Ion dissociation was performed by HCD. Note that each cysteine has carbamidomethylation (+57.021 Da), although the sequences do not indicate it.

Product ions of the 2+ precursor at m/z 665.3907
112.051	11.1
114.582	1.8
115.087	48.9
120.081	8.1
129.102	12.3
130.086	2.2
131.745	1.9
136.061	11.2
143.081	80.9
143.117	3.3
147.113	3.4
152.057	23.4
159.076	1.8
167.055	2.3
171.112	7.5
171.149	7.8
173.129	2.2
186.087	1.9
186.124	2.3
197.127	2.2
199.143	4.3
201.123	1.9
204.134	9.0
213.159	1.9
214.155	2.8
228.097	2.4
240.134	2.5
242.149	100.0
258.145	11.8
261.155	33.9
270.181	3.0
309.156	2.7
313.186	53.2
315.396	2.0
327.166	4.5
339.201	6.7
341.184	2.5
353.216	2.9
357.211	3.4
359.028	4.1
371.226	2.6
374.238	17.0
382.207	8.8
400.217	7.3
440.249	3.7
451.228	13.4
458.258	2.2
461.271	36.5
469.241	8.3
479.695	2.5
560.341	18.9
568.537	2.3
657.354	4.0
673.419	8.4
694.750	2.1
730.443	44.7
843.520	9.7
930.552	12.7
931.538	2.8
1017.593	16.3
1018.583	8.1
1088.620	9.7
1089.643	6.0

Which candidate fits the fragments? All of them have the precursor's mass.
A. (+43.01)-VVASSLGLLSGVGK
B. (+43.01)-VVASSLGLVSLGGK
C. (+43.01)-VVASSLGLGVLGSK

B, (+43.01)-VVASSLGLVSLGGK. Looking at matched b and y ions, we get 14 for A, 17 for B and 13 for C.

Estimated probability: 0.99
Peaks accounted for: 242.149 [b_2], 143.081 [b_1], 313.186 [b_3], 115.087 [a_1], 730.443 [y_8], 461.271 [y_5], 261.155 [y_3], 560.341 [y_6], 374.238 [y_4], 1017.593 [y_11], 930.552 [y_10], 129.102 [y_1-H2O], 258.145 [internal-VAS], 843.520 [y_9], 1088.620 [y_12], 204.134 [y_2], 382.207 [b_4-H2O], 673.419 [y_7], 469.241 [b_5-H2O], 171.112 [internal-VA], 400.217 [b_4], 657.354 [b_7], 147.113 [y_1], 357.211 [y_4-NH3], 143.117 [internal-VA-CO], 270.181 [internal-GLV], 214.155 [a_2], 371.226 [internal-SLGL], 240.134 [internal-VAS-H2O], 186.124 [y_2-H2O], 130.086 [y_1-NH3], 173.129 [internal-SL-CO], 201.123 [internal-SL], 213.159 [internal-LV], 159.076 [internal-AS]